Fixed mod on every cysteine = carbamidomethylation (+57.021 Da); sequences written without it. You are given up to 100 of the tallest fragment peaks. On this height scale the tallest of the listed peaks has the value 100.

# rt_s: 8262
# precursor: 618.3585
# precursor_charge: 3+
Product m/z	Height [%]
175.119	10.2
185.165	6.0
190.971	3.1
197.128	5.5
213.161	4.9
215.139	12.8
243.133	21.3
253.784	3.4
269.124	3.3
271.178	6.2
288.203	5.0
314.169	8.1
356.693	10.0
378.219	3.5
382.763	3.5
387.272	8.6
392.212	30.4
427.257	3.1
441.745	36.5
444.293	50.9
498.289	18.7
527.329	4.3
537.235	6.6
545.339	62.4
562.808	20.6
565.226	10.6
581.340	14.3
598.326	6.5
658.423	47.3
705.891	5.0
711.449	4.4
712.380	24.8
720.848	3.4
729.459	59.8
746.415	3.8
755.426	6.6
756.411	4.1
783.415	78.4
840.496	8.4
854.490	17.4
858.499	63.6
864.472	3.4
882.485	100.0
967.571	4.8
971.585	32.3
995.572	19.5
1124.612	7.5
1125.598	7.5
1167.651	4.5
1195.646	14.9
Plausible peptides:
1. ERPVVMAVLEALTGVLR 99%
PTMs: none | Elemental formula: C82H145N23O23S | Error: -3.6 ppm | Share of listed intensity explained: 94% | Backbone bonds with an ion: 12 of 16 | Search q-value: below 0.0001 | Precursor neutral mass: 1852.054 Da | Order taken from the database: E1-V5
Peak identities: 175.119 -> y1+, 288.203 -> y2+, 387.272 -> y3+, 444.293 -> y4+, 545.339 -> y5+, 658.423 -> y6+, 729.459 -> y7+, 858.499 -> y8+, 971.585 -> y9+, 581.340 -> b5+, 712.380 -> b6+, 356.693 -> b6++, 783.415 -> b7+, 392.212 -> b7++, 882.485 -> b8+, 441.745 -> b8++, 995.572 -> b9+, 498.289 -> b9++, 1124.612 -> b10+, 562.808 -> b10++, 1195.646 -> b11+, 598.326 -> b11++, 271.178 -> y2-NH3+, 527.329 -> y5-H2O+, 711.449 -> y7-H2O+, 840.496 -> y8-H2O+, 269.124 -> b2-NH3+, 864.472 -> b8-H2O+, 755.426 -> a7+, 854.490 -> a8+, 967.571 -> a9+, 1167.651 -> a11+, 185.165 -> int(VL-CO), 197.128 -> int(PV), 213.161 -> int(VL), 215.139 -> int(LT), 243.133 -> int(LE), 314.169 -> int(LEA), 427.257 -> int(LEAL)

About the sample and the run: Sampled organism(s): Cricetulus griseus. Experimental condition: strain: CHO-K1 (monoclonal antibody producing); material: cells; medium: SFM-II; treatment: temperature shift to 31 °C. The protein sample was treated with trypsin for digestion. The fragmentation method was HCD, and the measurements were made on Orbitrap Eclipse.